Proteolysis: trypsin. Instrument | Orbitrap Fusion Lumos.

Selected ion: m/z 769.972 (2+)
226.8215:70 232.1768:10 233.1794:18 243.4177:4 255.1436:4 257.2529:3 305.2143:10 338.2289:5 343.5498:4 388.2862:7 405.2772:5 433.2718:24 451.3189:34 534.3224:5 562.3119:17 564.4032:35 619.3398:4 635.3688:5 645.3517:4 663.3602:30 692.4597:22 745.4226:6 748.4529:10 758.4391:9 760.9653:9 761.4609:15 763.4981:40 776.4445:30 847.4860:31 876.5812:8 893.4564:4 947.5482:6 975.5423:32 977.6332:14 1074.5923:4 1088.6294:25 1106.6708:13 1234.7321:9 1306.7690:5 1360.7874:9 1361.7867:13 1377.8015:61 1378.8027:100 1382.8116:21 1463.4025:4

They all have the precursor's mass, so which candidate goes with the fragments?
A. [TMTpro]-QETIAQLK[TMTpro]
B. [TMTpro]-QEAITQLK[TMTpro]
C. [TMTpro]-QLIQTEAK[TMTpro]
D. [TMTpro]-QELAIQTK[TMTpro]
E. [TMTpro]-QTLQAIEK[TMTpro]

A

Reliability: 0.99
Peak assignments:
  305.2143 whole tag
  405.2772 a1
  433.2718 b1
  451.3189 y1
  534.3224 a2
  562.3119 b2
  564.4032 y2
  635.3688 a3
  645.3517 b3-H2O
  663.3602 b3
  692.4597 y3
  748.4529 a4
  758.4391 b4-H2O
  760.9653 precursor-H2O++
  761.4609 precursor-NH3++
  763.4981 y4
  776.4445 b4
  847.4860 b5
  876.5812 y5
  947.5482 a6
  975.5423 b6
  977.6332 y6
  1088.6294 b7
  1106.6708 y7